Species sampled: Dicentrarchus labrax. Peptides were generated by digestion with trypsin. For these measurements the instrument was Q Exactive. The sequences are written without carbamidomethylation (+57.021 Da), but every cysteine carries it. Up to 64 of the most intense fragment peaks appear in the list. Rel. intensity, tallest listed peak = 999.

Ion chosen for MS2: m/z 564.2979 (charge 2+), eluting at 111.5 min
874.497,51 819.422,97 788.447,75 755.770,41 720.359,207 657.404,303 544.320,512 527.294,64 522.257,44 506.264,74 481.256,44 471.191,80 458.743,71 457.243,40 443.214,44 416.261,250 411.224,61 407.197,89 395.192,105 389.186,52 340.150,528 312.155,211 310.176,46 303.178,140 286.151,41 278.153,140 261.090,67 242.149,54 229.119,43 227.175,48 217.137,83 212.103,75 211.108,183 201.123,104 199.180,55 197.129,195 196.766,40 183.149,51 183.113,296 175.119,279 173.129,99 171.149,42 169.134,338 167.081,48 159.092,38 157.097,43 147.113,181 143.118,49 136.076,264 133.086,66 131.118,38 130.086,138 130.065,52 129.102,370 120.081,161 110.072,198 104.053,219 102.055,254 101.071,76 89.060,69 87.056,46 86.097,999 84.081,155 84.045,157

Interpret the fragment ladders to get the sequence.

The precursor is at m/z 564.2979, its charge is 2+, and its neutral mass is 1126.581 Da.

From a start of water plus a proton (19.018), the y ions read from the C-terminal end:
y1 175.119: +156.101 = R
y2 303.178: +128.059 = Q
y3 416.261: +113.083 = L/I
y4 544.320: +128.059 = Q
y5 657.404: +113.084 = L/I
y6 788.447: +131.043 = M
From the end of the y ladder to the whole peptide (MH+): 339.14 = a stretch of undetermined residues

Take a proton (1.007) as the start and read the b series from the N-terminus:
b? 211.108: +210.101 = a stretch of undetermined residues
b? 340.150: +129.042 = E
b? 471.191: +131.041 = M

Reading, N- to C-terminus: [210.101]EMLQLQR (unresolved stretches are given as masses). Any L could be I.

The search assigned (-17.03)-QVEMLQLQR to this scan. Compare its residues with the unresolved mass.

210.101 = (-17.03)-QV (calculated 210.100)
Total: 1126.580 Da calculated, 1126.581 Da from the precursor.

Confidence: 99%
Fragment matches: 84.045 -> a1 | 86.097 -> immonium L/I | 101.071 -> immonium Q | 102.055 -> immonium E | 104.053 -> immonium M | 175.119 -> y1 | 183.113 -> a2 | 201.123 -> internal-VE-CO | 211.108 -> b2 | 229.119 -> internal-VE | 242.149 -> internal-LQ | 261.090 -> internal-EM | 286.151 -> y2-NH3 | 303.178 -> y2 | 312.155 -> a3 | 340.150 -> b3 | 416.261 -> y3 | 471.191 -> b4 | 527.294 -> y4-NH3 | 544.320 -> y4 | 657.404 -> y5 | 788.447 -> y6